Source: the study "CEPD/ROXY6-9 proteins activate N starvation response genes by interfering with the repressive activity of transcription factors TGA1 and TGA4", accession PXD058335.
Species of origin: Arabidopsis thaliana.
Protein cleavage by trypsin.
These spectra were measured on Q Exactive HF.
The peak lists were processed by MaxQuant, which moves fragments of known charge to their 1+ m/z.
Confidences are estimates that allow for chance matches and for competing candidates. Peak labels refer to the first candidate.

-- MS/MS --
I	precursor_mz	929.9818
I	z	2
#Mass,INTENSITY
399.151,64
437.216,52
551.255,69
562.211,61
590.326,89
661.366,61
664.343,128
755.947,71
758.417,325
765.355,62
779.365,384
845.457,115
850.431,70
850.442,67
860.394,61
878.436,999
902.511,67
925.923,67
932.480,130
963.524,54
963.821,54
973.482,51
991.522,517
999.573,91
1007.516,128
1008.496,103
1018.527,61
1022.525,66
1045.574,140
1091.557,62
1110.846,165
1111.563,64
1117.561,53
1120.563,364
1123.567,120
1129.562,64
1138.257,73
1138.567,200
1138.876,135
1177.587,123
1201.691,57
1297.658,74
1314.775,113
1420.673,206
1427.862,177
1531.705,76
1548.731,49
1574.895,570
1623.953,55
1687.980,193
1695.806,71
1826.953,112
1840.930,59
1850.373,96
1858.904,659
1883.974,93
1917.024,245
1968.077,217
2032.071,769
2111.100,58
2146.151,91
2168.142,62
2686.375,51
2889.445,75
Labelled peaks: -
Candidate: unidentified